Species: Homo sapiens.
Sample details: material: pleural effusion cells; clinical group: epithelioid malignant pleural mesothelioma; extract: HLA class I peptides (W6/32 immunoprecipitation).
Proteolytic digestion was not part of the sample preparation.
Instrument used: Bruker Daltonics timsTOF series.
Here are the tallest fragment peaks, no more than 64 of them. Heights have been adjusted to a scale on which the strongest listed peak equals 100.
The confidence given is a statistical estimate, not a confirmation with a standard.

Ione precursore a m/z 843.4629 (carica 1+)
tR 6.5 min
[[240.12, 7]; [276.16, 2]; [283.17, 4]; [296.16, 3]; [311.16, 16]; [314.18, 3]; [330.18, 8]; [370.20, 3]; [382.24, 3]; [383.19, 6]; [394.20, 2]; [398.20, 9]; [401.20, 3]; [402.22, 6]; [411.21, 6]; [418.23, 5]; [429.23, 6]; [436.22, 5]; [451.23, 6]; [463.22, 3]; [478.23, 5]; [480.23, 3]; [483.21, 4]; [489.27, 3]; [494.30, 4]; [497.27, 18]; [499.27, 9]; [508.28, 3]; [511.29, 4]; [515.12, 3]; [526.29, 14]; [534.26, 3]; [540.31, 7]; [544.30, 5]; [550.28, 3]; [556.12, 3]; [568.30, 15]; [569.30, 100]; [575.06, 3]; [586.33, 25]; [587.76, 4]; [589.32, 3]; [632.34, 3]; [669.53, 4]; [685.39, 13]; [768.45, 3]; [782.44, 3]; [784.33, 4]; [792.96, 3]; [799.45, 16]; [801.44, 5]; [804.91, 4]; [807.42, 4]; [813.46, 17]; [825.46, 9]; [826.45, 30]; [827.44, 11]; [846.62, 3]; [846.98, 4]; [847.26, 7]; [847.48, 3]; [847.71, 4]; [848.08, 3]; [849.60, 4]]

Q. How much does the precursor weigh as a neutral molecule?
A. The calculation (m/z − 1.00728) × 1 returns 842.456 Da.

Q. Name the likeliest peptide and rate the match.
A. SAVPAAATR
Probability correct: 99%
Runners-up: none

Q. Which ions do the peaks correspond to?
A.
276.16 → y2
418.23 → y4
489.27 → y5
586.33 → y6
685.39 → y7
497.27 → b6
568.30 → b7
569.30 → y6-17
540.31 → a7

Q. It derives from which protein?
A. BTB/POZ domain-containing adapter for CUL3-mediated RhoA degradation protein 3 (KCTD10, Q9H3F6), residues 12 to 20.

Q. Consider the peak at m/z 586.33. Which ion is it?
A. The ion observed at m/z 586.33 is y6. It represents the last 6 residues (PAAATR), charge 1+.

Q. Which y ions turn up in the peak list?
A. y2, y4, y5, y6 and y7.

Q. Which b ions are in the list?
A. b6 and b7.